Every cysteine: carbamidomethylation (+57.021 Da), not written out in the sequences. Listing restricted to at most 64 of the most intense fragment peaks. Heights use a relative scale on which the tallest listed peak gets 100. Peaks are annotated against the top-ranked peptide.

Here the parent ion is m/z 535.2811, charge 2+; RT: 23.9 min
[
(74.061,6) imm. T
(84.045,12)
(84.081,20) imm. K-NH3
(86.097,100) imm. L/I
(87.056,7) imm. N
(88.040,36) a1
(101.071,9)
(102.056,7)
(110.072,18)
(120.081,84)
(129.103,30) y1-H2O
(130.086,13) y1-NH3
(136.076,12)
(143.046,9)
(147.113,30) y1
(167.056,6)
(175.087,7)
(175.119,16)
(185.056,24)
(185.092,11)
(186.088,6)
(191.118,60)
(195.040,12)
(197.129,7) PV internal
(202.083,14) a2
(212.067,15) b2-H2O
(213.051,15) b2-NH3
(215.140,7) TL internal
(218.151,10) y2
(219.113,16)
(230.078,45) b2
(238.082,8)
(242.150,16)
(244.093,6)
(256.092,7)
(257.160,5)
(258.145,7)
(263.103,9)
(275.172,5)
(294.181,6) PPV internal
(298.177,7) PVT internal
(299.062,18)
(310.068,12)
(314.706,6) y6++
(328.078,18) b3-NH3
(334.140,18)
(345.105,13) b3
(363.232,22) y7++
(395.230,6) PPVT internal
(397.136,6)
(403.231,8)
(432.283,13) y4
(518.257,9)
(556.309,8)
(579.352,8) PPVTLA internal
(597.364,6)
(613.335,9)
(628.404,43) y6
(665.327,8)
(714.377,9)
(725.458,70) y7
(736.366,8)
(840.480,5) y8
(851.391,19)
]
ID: DNDPPVTLAK
Conf.: very strong
Molecular formula: C46H76N12O17
Calculated mass: 1068.5451 Da
Share of listed intensity explained: 53%
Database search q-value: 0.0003
Protein: Protein disulfide-isomerase (A0A1V0QBC3)
Protein positions: 160-169
Observed mass: 1068.548 Da
Residues whose order the peaks leave open: D1-N2, P5-V6, T7-L8

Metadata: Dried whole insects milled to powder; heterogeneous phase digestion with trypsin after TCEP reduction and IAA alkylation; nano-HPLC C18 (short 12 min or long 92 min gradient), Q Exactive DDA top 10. Experimental condition: material: dried whole insect powder. Digestion: trypsin. Instrument for these spectra: Q Exactive HF.